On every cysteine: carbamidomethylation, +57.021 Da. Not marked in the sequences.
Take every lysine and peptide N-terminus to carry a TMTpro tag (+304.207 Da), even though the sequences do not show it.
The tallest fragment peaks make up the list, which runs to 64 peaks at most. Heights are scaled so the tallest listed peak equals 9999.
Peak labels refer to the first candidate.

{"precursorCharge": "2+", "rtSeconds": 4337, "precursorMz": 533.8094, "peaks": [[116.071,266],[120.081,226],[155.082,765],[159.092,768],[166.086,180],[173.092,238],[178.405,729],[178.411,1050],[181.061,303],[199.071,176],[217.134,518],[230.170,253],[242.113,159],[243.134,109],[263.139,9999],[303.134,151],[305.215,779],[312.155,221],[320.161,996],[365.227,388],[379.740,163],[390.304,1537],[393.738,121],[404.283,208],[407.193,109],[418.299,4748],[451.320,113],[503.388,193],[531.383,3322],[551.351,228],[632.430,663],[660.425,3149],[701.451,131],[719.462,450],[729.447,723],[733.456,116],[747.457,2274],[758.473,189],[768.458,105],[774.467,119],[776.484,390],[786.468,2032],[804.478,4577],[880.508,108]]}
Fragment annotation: y1 (166.086), y2 (263.139), y3 (320.161), y4 (407.193), b1 (418.299), b2 (531.383), b3 (660.425), b4 (747.457), b5 (804.478), b4-H2O (729.447), b5-H2O (786.468), a1 (390.304), a2 (503.388), a3 (632.430), a4 (719.462), a5 (776.484), internal-GP (155.082), internal-SGP (242.113), internal-LE (243.134), imm(F) (120.081), intact tag (305.215)
Best hit: ILESGPF (firm, 99%)
Elemental formula: C44[13C]7H80N8[15N]2O14
Mass error: +1.1 ppm
Cleavages seen: 6 of 6
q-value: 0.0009
From protein: Serotransferrin (TF, Q29443)
Location: 48-54
Taxon: Bos taurus
Termini: one end was not made by the enzyme

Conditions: The biological source of the sample is Homo sapiens. HCT116 NP-40 lysates treated 30 min with 1 mM metabolite or water, heated 48-58 °C, soluble fraction pooled, SP3 trypsin/LysC digestion, TMTpro labelling, basic RP fractionation (12 fractions), nanoLC-MS/MS on Orbitrap Fusion Lumos, HCD MS2. The sample: strain: HCT116; material: cell lysate; extract: soluble fraction after 48-58 °C heat gradient; multiplexed treatments: water control, O-acetyl-ADP-ribose, ADP-ribose, nicotinamide, NAD, AMP (1 mM each). The proteins were cleaved with trypsin. Fragmentation by HCD; spectra measured on Orbitrap Fusion Lumos.